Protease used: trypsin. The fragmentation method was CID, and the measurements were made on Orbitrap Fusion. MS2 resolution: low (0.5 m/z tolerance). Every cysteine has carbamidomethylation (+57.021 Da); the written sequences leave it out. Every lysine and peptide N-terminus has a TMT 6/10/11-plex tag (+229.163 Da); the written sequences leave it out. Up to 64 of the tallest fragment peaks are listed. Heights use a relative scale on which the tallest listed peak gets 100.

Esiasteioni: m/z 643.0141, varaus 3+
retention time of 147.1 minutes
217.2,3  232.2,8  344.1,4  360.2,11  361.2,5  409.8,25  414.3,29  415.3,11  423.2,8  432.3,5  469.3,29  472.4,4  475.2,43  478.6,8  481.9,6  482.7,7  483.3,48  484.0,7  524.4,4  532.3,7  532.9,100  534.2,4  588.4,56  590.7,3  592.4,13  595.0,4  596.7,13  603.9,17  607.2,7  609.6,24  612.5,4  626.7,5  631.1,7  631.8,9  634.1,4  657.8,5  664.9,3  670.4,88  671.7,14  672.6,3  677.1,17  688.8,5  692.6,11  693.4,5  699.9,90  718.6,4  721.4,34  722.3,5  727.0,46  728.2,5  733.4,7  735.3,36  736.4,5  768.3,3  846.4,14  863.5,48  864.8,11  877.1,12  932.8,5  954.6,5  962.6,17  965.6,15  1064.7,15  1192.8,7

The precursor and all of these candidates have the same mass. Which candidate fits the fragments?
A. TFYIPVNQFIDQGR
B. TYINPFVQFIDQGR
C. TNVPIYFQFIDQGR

B, that is, TYINPFVQFIDQGR.

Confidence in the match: 0.99
Matched peaks:
m/z 232.2: y2
m/z 360.2: y3
m/z 409.8: b5²⁺
m/z 423.2: y7-H2O²⁺
m/z 432.3: y7²⁺
m/z 475.2: y4
m/z 481.9: y8²⁺
m/z 483.3: b6²⁺
m/z 532.9: b7²⁺
m/z 588.4: y5
m/z 595.0: y10-H2O²⁺
m/z 596.7: b8²⁺
m/z 603.9: y10²⁺
m/z 670.4: b9²⁺
m/z 721.4: b4
m/z 722.3: b4 13C
m/z 727.0: b10²⁺
m/z 735.3: y6
m/z 736.4: y6 13C
m/z 863.5: y7
m/z 877.1: b13²⁺
m/z 962.6: y8
m/z 965.6: b6
m/z 1064.7: b7
m/z 1192.8: b8